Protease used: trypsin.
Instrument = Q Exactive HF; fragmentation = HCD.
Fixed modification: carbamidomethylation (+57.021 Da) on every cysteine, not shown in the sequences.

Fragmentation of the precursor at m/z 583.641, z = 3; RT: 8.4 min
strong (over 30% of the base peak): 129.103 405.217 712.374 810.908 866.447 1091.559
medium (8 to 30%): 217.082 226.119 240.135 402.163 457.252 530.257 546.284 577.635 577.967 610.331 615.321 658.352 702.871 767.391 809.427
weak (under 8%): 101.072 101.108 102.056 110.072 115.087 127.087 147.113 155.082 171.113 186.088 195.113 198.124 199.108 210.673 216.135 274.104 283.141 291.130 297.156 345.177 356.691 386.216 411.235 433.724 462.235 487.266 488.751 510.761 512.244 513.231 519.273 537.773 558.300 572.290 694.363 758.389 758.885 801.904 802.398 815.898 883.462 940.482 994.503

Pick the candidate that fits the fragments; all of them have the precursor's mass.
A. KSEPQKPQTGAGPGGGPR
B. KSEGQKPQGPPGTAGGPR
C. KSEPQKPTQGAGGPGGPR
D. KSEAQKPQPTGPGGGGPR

B, that is, KSEGQKPQGPPGTAGGPR.

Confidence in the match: 0.99
Marked peaks: y12 at 1091.559 | y8 at 712.374 | y17^2 at 810.908 | y10 at 866.447 | y9^2 at 405.217 | y9 at 809.427 | prec-NH3^3 at 577.967 | y7 at 615.321 | y12^2 at 546.284 | prec-H2O^3 at 577.635 | y15^2 at 702.871 | internal PQ at 226.119 | y13^2 at 610.331 | y16^2 at 767.391 | internal SE at 217.082 | internal SEGQ at 402.163 | b6 at 658.352 | b5 at 530.257 | y5 at 457.252 | internal GP-CO at 127.087 | internal GP at 155.082 | y11 at 994.503 | y4 at 386.216 | b9 at 940.482 | y8^2 at 356.691 | a1 at 101.108 | imm(E) at 102.056 | y10^2 at 433.724 | b5-NH3 at 513.231 | b2-H2O at 198.124 | internal PQG at 283.141 | imm(Q) at 101.072 | y6 at 558.300 | y16-NH3^2 at 758.885 | b5-H2O at 512.244 | b10-NH3^2 at 510.761 | internal GQ at 186.088 | y17-NH3^2 at 802.398 | y8-H2O at 694.363 | b2-NH3 at 199.108 | b8 at 883.462 | y12-NH3^2 at 537.773 | internal PP at 195.113 | b2 at 216.135 | b3 at 345.177 | internal SEG at 274.104 | y11-H2O^2 at 488.751 | internal GQKP at 411.235 | b9-NH3^2 at 462.235 | y17-H2O^2 at 801.904 | b10^2 at 519.273 | y16-H2O^2 at 758.389